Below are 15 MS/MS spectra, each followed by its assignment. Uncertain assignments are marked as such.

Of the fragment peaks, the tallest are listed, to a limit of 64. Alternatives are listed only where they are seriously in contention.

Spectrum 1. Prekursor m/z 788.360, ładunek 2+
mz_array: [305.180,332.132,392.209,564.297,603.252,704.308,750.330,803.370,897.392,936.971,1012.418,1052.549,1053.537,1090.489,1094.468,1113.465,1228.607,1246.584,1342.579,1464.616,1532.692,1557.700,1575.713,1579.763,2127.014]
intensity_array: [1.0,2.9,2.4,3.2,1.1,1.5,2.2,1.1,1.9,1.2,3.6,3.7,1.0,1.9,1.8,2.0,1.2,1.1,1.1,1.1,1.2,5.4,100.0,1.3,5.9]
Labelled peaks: 305.180 (y3) | 392.209 (y4) | 564.297 (y6) | 332.132 (b3) | 603.252 (b6) | 750.330 (b7) | 897.392 (b8) | 1012.418 (b9) | 1113.465 (b10) | 1575.713 (p)
Candidates:
1) HPD[Dehydrated]EAAFFDTASTGK (confidence 25%)
2) HPDE[Dehydrated]AAFFDTASTGK (confidence 10%)
3) something else (confidence 65%)
Too few site-determining ions to place the modification firmly.

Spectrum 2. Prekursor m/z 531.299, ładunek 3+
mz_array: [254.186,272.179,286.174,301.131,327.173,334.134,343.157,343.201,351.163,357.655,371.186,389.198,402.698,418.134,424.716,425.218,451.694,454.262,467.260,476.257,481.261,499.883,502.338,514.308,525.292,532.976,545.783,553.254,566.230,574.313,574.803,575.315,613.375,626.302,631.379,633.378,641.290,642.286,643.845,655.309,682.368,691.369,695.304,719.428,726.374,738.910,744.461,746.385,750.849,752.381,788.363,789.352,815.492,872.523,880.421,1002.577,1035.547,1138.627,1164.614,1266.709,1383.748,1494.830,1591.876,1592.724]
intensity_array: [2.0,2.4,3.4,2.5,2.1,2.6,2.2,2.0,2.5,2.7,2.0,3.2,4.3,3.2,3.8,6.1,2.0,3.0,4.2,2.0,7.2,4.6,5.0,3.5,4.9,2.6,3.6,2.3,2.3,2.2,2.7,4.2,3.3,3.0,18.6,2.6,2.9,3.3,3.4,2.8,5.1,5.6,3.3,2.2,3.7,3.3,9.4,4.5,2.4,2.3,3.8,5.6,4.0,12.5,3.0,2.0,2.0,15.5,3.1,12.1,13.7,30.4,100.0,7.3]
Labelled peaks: 502.338 (y4) | 631.379 (y5) | 744.461 (y6) | 815.492 (y7) | 872.523 (y8) | 1138.627 (y10) | 1266.709 (y11) | 691.369 (y12^2) | 1494.830 (y13) | 454.262 (b4) | 389.198 (b7^2) | 424.716 (b8^2) | 481.261 (b9^2) | 545.783 (b10^2) | 613.375 (y5-18) | 682.368 (y12-18^2) | 738.910 (y13-18^2) | 643.845 (b12-18^2) | 525.292 (p-18^3) | 1591.876 (p)
Candidates:
1) PLDKHEGALETLLR (confidence 99%)

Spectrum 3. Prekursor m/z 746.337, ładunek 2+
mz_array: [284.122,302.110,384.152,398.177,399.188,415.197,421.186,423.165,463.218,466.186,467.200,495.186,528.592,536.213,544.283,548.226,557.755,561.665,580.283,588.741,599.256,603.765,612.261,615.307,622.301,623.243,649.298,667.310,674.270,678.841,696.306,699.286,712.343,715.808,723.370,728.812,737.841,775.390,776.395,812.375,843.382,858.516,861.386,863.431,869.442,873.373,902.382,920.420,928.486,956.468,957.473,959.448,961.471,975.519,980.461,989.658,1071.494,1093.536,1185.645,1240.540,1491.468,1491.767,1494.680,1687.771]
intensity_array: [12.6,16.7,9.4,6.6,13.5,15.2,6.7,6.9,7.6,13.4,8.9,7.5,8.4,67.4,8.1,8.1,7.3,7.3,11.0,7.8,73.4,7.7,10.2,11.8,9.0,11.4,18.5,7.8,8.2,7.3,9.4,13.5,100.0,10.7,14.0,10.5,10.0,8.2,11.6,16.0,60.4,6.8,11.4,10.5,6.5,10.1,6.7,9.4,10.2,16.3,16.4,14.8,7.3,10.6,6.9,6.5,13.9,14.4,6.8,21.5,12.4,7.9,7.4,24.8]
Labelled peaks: 398.177 (y3) | 599.256 (y5) | 712.343 (y6) | 843.382 (y7) | 956.468 (y8) | 1071.494 (y9) | 421.186 (b3) | 536.213 (b4) | 649.298 (b5) | 980.461 (b8) | 1240.540 (y10-17) | 415.197 (internal-WDI) | 467.200 (internal-SNHQ) | 957.473 (y8 M+1)
Candidates:
1) AYWDIMISNHQN (confidence 99%)

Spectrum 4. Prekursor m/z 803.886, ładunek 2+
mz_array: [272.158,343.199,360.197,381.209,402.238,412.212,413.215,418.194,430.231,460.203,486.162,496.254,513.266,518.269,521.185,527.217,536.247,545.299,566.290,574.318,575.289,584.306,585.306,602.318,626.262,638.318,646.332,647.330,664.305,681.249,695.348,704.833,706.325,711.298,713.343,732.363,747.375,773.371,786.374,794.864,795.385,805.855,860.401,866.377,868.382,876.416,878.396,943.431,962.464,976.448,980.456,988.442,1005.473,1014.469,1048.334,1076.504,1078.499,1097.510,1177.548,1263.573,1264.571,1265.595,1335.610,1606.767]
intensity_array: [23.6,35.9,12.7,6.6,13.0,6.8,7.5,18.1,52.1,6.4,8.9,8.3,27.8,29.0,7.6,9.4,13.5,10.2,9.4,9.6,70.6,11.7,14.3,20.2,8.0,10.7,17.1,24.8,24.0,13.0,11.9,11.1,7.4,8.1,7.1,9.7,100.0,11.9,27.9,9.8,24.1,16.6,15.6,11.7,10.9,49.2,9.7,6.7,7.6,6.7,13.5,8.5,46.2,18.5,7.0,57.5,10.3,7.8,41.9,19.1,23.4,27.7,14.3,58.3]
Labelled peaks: 360.197 (y3) | 518.269 (y5) | 575.289 (y6) | 646.332 (y7) | 747.375 (y8) | 876.416 (y9) | 1005.473 (y10) | 1076.504 (y11) | 1177.548 (y12) | 1264.571 (y13) | 1335.610 (y14) | 272.158 (b3) | 343.199 (b4) | 430.231 (b5) | 602.318 (b7) | 860.401 (b9) | 988.442 (y10-17) | 412.212 (b5-18) | 513.266 (b6-18) | 584.306 (b7-18) | 713.343 (b8-18) | 943.431 (b10-18) | 1014.469 (b11-18) | 402.238 (a5) | 574.318 (a7) | 795.385 (p-17^2) | 1606.767 (p)
Candidates:
1) SLAASTAEETAGSAQGR (confidence 99%)

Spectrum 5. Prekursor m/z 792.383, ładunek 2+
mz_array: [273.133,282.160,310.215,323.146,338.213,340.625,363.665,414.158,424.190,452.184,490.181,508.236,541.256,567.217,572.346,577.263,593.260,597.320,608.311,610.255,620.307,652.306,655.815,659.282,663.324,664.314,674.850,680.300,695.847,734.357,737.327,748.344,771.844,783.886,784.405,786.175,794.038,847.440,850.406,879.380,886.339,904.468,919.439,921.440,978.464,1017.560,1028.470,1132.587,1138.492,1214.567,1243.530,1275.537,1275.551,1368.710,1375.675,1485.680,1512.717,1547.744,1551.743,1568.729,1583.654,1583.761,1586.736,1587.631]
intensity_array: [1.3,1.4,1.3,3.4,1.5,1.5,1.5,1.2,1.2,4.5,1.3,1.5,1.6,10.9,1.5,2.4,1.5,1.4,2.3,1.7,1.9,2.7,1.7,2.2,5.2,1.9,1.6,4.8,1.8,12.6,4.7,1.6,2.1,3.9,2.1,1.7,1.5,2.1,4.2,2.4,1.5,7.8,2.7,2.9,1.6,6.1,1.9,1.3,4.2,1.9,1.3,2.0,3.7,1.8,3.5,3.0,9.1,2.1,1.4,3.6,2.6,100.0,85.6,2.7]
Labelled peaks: 663.324 (y6) | 734.357 (y7) | 847.440 (y8) | 904.468 (y9) | 1017.560 (y10) | 1132.587 (y11) | 1375.675 (y13) | 1512.717 (y14) | 323.146 (b3) | 452.184 (b4) | 567.217 (b5) | 680.300 (b6) | 737.327 (b7) | 850.406 (b8) | 921.440 (b9) | 978.464 (b10) | 748.344 (y14-17^2) | 652.306 (a6) | 783.886 (p-17^2) | 1583.761 (p)
Candidates:
1) AHNQ[Deamidated]DLGLAGSC[Carbamidomethyl]LAR (confidence 85%)
2) AHN[Deamidated]QDLGLAGSC[Carbamidomethyl]LAR (confidence 10%)
Too few site-determining ions to place the modification firmly.

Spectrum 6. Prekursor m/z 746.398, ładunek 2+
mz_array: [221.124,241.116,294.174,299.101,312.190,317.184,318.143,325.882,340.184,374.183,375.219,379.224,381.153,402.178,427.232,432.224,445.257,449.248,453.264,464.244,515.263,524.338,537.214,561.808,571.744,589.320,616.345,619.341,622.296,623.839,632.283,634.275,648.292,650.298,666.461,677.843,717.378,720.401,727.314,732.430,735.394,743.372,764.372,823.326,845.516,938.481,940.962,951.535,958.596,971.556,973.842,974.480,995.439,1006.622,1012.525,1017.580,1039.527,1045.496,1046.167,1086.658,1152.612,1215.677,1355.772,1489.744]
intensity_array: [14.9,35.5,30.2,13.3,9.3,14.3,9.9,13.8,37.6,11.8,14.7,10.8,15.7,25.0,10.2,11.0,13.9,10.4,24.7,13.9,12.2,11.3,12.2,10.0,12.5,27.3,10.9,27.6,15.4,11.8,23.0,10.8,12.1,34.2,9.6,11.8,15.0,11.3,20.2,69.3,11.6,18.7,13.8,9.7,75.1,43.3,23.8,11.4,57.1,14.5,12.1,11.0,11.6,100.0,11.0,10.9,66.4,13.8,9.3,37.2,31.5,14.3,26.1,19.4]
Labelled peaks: 375.219 (y3) | 589.320 (y5) | 938.481 (y8) | 1039.527 (y9) | 1152.612 (y10) | 241.116 (b2) | 340.184 (b3) | 453.264 (b4) | 312.190 (a3)
Candidates:
1) [Delta:H(2)C(2)]-DVVLTTTFVDDIK (confidence 85%)
2) something else (confidence 15%)

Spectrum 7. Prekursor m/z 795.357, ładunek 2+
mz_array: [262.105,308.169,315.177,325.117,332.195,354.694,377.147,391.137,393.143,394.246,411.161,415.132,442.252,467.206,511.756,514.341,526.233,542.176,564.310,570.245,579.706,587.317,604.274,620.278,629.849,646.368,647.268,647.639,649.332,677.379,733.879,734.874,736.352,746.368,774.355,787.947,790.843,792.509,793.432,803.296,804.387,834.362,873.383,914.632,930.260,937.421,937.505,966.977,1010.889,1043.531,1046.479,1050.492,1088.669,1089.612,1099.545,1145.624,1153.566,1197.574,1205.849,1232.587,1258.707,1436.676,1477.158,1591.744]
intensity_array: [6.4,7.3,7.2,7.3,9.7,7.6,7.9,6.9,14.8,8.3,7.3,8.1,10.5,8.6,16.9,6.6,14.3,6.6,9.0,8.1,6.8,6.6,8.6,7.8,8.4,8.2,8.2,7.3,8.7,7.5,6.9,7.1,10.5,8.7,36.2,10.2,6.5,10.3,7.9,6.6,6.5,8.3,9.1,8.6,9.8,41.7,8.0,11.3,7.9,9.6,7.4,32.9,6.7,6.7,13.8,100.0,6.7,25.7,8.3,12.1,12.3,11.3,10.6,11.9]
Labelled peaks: 262.105 (y2) | 393.143 (y3) | 377.147 (b3) | 774.355 (b6) | 937.421 (b7) | 1050.492 (b8) | 1197.574 (b9) | 620.278 (b5-17) | 746.368 (a6)
Candidates:
1) NDFFLHYIFMEN (confidence 99%)

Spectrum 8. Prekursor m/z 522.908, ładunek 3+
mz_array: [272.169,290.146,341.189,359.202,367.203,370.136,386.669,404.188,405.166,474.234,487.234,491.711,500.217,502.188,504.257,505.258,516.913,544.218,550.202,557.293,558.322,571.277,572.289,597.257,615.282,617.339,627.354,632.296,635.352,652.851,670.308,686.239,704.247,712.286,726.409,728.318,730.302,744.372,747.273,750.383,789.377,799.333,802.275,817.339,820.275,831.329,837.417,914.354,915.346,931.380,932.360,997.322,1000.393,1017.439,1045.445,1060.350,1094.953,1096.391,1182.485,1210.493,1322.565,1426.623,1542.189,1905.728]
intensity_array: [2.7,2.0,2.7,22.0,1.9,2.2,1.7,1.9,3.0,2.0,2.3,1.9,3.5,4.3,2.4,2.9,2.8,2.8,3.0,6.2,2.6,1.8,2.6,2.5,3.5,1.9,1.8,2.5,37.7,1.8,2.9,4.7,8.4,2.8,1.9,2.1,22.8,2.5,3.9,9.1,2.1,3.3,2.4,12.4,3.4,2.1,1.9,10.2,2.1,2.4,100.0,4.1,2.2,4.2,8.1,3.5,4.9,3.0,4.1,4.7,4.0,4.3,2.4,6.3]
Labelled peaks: 272.169 (y2) | 359.202 (y3) | 635.352 (y5) | 750.383 (y6) | 837.417 (y7) | 1182.485 (y10) | 615.282 (b5) | 730.302 (b6) | 817.339 (b7) | 932.360 (b8) | 1045.445 (b9) | 341.189 (y3-18) | 504.257 (y4-18) | 617.339 (y5-18) | 367.203 (b3-18) | 597.257 (b5-18) | 712.286 (b6-18) | 799.333 (b7-18) | 914.354 (b8-18) | 915.346 (b8-17) | 516.913 (p-18^3) | 502.188 (internal-N[Deamidated]RDD)
Candidates:
1) LN[Deamidated]RDDDSDLYSPR (confidence 95%)

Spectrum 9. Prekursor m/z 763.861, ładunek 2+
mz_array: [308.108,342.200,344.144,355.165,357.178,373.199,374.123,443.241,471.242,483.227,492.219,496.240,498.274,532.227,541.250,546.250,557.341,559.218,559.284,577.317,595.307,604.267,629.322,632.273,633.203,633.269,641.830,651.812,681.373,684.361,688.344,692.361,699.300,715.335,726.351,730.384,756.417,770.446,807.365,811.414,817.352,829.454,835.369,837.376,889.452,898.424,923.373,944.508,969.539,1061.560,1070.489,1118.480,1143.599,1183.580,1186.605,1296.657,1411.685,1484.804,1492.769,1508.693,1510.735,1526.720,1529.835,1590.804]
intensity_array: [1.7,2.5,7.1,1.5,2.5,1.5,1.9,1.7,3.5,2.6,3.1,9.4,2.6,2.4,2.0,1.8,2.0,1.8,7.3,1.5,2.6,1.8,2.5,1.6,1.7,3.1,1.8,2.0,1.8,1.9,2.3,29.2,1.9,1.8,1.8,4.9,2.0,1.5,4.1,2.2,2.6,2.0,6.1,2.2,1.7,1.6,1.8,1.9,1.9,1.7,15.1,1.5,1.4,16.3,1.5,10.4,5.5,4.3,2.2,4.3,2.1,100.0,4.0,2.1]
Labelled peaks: 496.240 (y4) | 595.307 (y5) | 692.361 (y6) | 1070.489 (y10) | 1183.580 (y11) | 1296.657 (y12) | 1411.685 (y13) | 344.144 (b3) | 811.414 (y7-18) | 817.352 (b8-18) | 1526.720 (p) | 342.200 (internal-DIL)
Candidates:
1) DDILN[Ammonia-loss]GSHPVSFDK (confidence 70%)
2) something else (confidence 30%)

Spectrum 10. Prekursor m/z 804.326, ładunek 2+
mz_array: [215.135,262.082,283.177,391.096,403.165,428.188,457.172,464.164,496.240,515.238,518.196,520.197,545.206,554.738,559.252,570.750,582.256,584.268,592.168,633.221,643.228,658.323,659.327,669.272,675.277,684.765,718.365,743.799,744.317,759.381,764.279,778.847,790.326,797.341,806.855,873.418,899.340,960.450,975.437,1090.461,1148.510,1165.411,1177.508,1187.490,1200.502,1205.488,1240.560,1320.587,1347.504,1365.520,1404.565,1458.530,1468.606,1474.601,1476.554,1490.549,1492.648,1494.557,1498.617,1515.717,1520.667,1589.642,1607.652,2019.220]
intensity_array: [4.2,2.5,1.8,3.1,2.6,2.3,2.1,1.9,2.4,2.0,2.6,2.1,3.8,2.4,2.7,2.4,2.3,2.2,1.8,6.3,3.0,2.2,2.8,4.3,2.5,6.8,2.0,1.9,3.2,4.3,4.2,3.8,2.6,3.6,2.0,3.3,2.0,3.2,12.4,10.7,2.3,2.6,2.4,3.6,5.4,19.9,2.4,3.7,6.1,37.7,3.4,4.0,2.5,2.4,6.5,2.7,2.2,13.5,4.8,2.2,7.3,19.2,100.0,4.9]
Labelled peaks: 790.326 (y7) | 975.437 (y9) | 1090.461 (y10) | 1205.488 (y11) | 1365.520 (y12) | 1494.557 (y13) | 403.165 (b3) | 518.196 (b4) | 633.221 (b5) | 1187.490 (y11-18) | 1347.504 (y12-18) | 1476.554 (y13-18) | 1607.652 (p) | 391.096 (internal-C[Carbamidomethyl]DD)
Candidates:
1) IEC[Carbamidomethyl]DDKGDGSC[Carbamidomethyl]D[Dehydrated]VR (confidence 50%)
2) IEC[Carbamidomethyl]DDKGDGS[Dehydrated]C[Carbamidomethyl]DVR (confidence 25%)
3) IEC[Carbamidomethyl]DDKGD[Dehydrated]GSC[Carbamidomethyl]DVR (confidence 10%)
4) something else (confidence 15%)
Too few site-determining ions to place the modification firmly.

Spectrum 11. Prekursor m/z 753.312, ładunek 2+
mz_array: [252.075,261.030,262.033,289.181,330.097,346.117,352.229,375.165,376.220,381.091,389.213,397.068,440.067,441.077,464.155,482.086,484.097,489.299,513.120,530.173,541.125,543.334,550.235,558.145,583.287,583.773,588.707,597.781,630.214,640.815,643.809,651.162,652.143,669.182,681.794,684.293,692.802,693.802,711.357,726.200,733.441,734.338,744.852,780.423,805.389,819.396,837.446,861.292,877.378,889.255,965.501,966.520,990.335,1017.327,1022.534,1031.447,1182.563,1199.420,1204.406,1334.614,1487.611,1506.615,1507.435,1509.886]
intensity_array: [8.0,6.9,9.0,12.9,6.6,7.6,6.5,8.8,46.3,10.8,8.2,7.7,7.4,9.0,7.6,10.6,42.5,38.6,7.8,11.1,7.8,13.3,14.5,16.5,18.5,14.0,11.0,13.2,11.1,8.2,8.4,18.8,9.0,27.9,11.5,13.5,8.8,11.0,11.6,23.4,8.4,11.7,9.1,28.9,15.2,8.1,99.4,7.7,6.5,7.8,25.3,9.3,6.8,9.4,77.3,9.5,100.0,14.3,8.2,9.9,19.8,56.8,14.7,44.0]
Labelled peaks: 289.181 (y3) | 376.220 (y4) | 489.299 (y5) | 780.423 (y7) | 837.446 (y8) | 965.501 (y9) | 1022.534 (y10) | 1182.563 (y11) | 484.097 (b3) | 541.125 (b4) | 669.182 (b5) | 726.200 (b6) | 889.255 (b7) | 1017.327 (b8) | 651.162 (b5-18) | 652.143 (b5-17) | 1199.420 (b10-18) | 346.117 (internal-C[Carbamidomethyl]GQ)
Candidates:
1) C[Cysteinyl]TC[Carbamidomethyl]GQGYQLSAAK (confidence 85%)
2) something else (confidence 15%)

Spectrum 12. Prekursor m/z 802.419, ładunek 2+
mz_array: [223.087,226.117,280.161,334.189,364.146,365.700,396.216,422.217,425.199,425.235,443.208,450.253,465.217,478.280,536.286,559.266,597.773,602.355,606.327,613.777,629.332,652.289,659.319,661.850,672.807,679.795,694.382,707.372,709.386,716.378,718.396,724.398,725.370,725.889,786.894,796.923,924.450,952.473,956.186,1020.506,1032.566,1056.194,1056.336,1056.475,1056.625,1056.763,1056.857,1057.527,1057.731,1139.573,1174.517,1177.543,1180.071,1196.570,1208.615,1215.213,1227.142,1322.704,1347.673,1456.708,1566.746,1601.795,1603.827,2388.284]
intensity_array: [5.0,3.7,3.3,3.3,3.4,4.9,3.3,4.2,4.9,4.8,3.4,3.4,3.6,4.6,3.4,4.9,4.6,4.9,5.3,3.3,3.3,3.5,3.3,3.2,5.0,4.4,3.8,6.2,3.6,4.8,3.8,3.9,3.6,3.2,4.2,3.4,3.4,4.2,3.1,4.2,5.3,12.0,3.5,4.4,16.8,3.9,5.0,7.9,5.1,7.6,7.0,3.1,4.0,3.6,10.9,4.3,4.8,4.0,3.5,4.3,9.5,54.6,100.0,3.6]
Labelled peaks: -
Candidates: unknown

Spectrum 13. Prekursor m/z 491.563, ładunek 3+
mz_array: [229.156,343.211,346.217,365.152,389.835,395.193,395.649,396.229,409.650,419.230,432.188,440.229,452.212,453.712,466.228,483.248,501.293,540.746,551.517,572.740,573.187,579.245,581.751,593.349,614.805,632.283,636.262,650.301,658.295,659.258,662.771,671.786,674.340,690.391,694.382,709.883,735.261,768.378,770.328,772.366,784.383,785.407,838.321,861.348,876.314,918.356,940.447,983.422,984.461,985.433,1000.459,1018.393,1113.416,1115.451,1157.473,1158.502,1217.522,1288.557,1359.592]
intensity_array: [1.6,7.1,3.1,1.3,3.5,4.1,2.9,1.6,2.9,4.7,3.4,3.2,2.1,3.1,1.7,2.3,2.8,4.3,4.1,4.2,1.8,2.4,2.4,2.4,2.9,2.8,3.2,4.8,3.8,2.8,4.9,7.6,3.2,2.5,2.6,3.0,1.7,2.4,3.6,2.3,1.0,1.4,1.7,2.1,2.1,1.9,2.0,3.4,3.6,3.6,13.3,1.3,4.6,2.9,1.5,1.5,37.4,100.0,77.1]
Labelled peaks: 343.211 (y3) | 632.283 (y5) | 452.212 (y7^2) | 1000.459 (y8) | 1217.522 (y10) | 1288.557 (y11) | 1359.592 (y12) | 636.262 (y11-17^2) | 671.786 (y12-17^2) | 983.422 (b9-18)
Candidates:
1) LAAGC[Carbamidomethyl]PDRC[Carbamidomethyl]EPAR (confidence 90%)

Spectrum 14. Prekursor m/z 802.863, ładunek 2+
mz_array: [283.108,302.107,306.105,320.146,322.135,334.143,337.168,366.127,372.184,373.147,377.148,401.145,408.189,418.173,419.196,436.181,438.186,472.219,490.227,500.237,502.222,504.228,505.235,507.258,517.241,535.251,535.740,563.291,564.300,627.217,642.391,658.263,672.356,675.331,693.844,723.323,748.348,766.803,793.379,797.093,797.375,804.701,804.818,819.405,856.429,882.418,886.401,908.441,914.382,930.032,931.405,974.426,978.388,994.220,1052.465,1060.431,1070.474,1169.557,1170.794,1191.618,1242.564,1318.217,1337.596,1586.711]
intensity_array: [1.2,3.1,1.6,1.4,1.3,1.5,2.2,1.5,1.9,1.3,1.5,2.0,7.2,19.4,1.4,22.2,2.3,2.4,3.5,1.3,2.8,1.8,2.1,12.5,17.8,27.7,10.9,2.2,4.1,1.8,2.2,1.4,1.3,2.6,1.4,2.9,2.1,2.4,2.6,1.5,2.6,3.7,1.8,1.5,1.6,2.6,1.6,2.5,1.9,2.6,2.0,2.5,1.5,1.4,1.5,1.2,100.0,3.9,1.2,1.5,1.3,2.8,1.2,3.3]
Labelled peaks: 563.291 (y5) | 723.323 (y6) | 886.401 (y7) | 1070.474 (y9) | 535.740 (y9^2) | 1169.557 (y10) | 436.181 (b5) | 535.251 (b6) | 1052.465 (y9-18) | 1337.596 (y13-17) | 418.173 (b5-18) | 517.241 (b6-18) | 408.189 (a5) | 507.258 (a6)
Candidates:
1) SYGGAVPSYC[Carbamidomethyl]PAYGR (confidence 90%)

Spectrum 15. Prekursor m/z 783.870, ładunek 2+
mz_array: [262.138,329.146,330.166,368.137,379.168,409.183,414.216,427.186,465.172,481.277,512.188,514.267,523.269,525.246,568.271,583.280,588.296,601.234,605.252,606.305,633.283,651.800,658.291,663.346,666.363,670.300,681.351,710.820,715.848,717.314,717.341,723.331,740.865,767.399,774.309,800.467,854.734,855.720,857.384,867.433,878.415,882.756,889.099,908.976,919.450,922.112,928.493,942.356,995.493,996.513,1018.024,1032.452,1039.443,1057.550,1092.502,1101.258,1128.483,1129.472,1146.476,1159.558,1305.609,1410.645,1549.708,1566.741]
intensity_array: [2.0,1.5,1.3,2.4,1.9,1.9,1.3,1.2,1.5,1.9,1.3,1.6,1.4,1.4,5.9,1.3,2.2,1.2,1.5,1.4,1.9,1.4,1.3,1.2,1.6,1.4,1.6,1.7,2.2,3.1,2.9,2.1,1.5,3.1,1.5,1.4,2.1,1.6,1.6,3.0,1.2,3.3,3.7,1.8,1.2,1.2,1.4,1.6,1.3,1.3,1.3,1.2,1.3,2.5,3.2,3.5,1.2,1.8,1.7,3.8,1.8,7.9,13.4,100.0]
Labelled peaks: -
Candidates: unassigned

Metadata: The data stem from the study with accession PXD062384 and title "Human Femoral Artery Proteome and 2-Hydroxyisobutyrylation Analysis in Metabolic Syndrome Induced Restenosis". Derived from Homo sapiens. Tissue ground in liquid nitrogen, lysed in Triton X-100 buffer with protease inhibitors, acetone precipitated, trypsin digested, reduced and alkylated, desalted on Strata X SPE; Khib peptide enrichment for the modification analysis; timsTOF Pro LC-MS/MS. The proteins were cleaved with trypsin. Which instrument? timsTOF Pro. Peaks come from MaxQuant's processed lists, in which most multiply charged fragments are given as 1+.